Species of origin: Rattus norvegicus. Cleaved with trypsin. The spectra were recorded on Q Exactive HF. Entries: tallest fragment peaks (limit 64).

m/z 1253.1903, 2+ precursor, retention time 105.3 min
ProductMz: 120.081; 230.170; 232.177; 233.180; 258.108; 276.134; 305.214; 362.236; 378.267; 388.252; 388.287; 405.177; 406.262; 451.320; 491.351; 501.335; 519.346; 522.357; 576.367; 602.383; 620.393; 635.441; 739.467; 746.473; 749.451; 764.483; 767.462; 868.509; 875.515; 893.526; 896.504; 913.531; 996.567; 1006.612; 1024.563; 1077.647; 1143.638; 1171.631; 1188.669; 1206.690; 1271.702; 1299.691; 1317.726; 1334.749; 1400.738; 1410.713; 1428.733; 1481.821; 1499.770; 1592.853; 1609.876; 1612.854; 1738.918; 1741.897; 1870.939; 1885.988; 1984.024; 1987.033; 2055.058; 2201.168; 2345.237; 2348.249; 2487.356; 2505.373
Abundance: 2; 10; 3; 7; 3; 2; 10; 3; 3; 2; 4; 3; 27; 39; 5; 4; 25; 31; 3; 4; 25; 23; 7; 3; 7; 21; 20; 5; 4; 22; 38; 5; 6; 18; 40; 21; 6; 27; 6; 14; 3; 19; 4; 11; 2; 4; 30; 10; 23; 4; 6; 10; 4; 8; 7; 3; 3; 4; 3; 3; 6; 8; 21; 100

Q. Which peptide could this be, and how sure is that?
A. (tmtpro)-TITFEQFQEALEELAK(tmtpro) (99%)

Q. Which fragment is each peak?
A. y1 +K(tmtpro) (451.320); y2 +A (522.357); y3 +L (635.441); y4 +E (764.483); y5 +E (893.526); y6 +L (1006.612); y7 +A (1077.647); y8 +E (1206.690); y9 +Q (1334.749); y10 +F (1481.821); y11 +Q (1609.876); y12 +E (1738.918); y13 +F (1885.988); y14 +T (1987.033); b1 +(tmtpro)-T (406.262); b2 +I (519.346); b3 +T (620.393); b4 +F (767.462); b5 +E (896.504); b6 +Q (1024.563); b7 +F (1171.631); b8 +Q (1299.691); b9 +E (1428.733); b10 +A (1499.770); b11 +L (1612.854); b12 +E (1741.897); b13 +E (1870.939); b14 +L (1984.024); b15 +A (2055.058); y4-H2O (746.473); y5-H2O (875.515); y8-H2O (1188.669); y9-NH3 (1317.726); y11-NH3 (1592.853); b2-H2O (501.335); b3-H2O (602.383); b4-H2O (749.451); b9-H2O (1410.713); a1 (378.267); a2 (491.351); a4 (739.467); a5 (868.509); a6 (996.567); a7 (1143.638); a8 (1271.702); a9 (1400.738); parent (2505.373); internal EQ (258.108); internal QF (276.134); internal FEQ (405.177); imm(F) (120.081); whole tag (305.214)